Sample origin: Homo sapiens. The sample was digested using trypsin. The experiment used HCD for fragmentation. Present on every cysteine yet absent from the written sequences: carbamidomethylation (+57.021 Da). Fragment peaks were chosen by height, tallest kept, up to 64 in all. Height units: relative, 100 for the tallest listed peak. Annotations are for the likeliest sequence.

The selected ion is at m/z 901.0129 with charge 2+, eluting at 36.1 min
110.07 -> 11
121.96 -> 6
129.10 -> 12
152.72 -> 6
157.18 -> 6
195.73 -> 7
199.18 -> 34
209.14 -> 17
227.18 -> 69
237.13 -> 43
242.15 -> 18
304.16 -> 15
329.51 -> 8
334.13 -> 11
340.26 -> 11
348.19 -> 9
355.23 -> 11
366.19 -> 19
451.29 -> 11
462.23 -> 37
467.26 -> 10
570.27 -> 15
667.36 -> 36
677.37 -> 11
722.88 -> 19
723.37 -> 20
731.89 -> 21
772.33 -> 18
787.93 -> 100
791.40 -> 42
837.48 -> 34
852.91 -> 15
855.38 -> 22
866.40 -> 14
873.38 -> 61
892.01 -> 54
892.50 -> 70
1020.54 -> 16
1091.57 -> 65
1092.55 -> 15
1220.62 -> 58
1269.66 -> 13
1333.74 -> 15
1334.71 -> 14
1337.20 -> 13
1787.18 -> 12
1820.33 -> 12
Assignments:
348.19 y4
462.23 y6
791.40 y9
1020.54 y11
1091.57 y12
1220.62 y13
667.36 y14++
787.93 y16++
227.18 b2
340.26 b3
129.10 y1-H2O
451.29 b4-NH3
199.18 a2
892.01 p-H2O++
892.50 p-NH3++
242.15 LQ internal
Top hit: LLLQLEATKNSKGGSGGK - 99%
PTMs: none
Elemental formula: C77H137N23O26
Monoisotopic mass: 1800.0105 Da
Bonds covered: 9 of 17
Protein match: Dynactin subunit 2 (DCTN2, Q13561)
Organism: Homo sapiens
Precursor neutral mass: 1800.011 Da
Stretches of unproven order: T8-K9, N10-K12, S15-K18